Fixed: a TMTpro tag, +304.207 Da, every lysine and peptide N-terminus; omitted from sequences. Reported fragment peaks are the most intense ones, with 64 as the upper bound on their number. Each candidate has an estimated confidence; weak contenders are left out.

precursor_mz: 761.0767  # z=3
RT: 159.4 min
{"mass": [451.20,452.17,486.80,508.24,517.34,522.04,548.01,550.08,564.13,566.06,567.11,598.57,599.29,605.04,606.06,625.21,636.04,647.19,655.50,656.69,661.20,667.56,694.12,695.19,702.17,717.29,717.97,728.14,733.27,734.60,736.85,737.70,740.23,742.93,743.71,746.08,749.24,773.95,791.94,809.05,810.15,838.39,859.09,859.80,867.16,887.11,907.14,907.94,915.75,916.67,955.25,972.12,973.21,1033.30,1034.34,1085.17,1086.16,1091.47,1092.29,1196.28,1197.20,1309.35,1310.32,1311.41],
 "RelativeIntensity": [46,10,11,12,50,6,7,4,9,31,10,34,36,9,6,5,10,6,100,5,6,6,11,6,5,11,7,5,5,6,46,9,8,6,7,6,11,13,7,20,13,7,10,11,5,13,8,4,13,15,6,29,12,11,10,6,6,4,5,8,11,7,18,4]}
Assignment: TLSELNAYIYDQDK
Match confidence: confident
Mods: only the fixed ones; Chemical formula: C90[13C]14H163N19[15N]4O33; Error: -2.3 ppm; Share of listed intensity explained: 63%; Backbone bonds with an ion: 10 of 13; Source protein: Gp21.7 (21.7, B6V2S6); Residues: 63-76; Protein's organism: Bacillus phage; Observed mass: 2280.208 Da; Order not fixed by the main ion series: T1-S3, N6-A7
Peak identities: 655.50 (b9²⁺), 517.34 (b7²⁺), 451.20 (y1), 736.85 (b10²⁺), 599.29 (b8²⁺), 566.06 (y2), 972.12 (y5), 809.05 (y4), 915.75 (b13²⁺), 810.15 (y4 iso1), 773.95 (y10²⁺), 508.24 (b7-H2O²⁺), 973.21 (y5 iso1), 694.12 (y3), 717.29 (y9²⁺), 486.80 (y5²⁺), 1033.30 (b7), 567.11 (y2 iso1), 452.17 (y1 iso1), 1196.28 (b8), 1309.35 (b9), 548.01 (y2-H2O), 838.39 (y11²⁺), 1085.17 (y6), 955.25 (y5-NH3), 695.19 (y3 iso1)

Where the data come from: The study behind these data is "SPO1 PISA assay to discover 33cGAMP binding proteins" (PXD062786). The sample was prepared from Bacillus phage SPO1. Recorded for this sample: material: phage-infected cell lysate; extract: soluble protein after heat treatment (PISA); multiplexed conditions: buffer control, 3′3′-cGAMP 200 µM, 3′3′-cGG 200 µM; heat gradient 48–58 °C. enzyme=trypsin. Instrument: Orbitrap Eclipse; fragmentation: CID. Fragment masses are of low resolution, good to about 0.5 m/z.